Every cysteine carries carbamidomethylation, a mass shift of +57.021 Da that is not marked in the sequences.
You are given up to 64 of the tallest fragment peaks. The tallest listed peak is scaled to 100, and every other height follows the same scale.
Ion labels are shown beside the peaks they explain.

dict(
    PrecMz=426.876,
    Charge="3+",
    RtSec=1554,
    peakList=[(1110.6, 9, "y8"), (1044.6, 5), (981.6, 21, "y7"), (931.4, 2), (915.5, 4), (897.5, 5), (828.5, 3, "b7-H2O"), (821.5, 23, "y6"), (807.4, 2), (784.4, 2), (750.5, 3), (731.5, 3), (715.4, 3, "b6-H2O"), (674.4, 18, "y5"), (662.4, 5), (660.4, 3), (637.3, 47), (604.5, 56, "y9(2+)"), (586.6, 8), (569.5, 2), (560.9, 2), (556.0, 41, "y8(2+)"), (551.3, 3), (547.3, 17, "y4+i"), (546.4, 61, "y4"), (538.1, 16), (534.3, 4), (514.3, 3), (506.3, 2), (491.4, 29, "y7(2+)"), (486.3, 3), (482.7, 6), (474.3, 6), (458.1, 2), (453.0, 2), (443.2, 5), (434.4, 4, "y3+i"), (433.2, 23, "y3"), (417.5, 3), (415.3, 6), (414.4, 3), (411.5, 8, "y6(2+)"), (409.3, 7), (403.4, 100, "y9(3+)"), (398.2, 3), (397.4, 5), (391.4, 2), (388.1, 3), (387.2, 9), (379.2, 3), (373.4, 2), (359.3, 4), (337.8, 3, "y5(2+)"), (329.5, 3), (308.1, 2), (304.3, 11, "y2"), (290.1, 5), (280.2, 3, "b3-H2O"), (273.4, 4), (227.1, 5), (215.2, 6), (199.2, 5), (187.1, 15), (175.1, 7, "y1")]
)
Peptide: APECFKIEER (secure, 99%)
Mods: only the fixed ones; Monoisotopic mass: 1277.6074 Da; Bonds covered: 9 of 9; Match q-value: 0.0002; Residues the ladder does not order: none

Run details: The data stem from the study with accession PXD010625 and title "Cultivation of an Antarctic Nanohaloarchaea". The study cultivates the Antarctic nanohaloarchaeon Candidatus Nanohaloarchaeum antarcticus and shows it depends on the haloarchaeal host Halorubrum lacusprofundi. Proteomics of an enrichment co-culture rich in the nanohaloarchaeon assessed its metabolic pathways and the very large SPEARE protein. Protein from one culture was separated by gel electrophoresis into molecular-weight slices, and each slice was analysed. Recorded for this sample: run type: fraction series; organism: Candidatus Nanohaloarchaeum antarcticus with Halorubrum lacusprofundi (enrichment co-culture); material: cells (whole cell protein extract); extract: SDS-PAGE gel slice, in-gel trypsin digest; fraction: gel slice 95-175 kDa. The digesting enzyme was trypsin. Instrument for these spectra: Orbitrap Fusion Lumos. Fragments were measured at unit resolution, so match them within 0.5 m/z.